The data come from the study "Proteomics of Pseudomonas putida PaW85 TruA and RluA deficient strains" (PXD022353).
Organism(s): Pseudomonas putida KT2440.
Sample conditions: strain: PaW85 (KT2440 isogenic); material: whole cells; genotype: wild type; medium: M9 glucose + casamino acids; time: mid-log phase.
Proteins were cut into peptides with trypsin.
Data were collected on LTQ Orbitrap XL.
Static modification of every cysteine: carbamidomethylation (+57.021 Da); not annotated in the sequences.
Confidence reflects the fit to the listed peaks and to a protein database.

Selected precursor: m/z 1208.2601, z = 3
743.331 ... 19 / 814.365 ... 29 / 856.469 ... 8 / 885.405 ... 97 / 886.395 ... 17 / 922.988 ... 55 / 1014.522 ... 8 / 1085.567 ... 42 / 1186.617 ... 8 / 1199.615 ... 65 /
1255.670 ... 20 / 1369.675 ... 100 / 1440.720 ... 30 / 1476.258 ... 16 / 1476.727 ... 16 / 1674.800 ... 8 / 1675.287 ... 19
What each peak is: 856.469 y7; 1014.522 y9; 1085.567 y10; 1255.670 y12; 1369.675 y27^2+; 1440.720 y29^2+; 1476.258 y30^2+; 743.331 b6; 814.365 b7; 885.405 b8; 1674.800 b33^2+
First choice: MQFQHAAAPGLGSEQLSEEGAEVAVASAPVRNDQK
Conf.: probable, 90%
Alternatives: none close
Modified residues: none | Chemical formula: C153H244N46O54S | Monoisotopic mass: 3621.7482 Da | Precursor mass error: +2.8 ppm | Bond coverage: 9 of 34 | Protein match: Protein translocase subunit SecA (secA, Q88N69) | Neutral mass: 3621.758 Da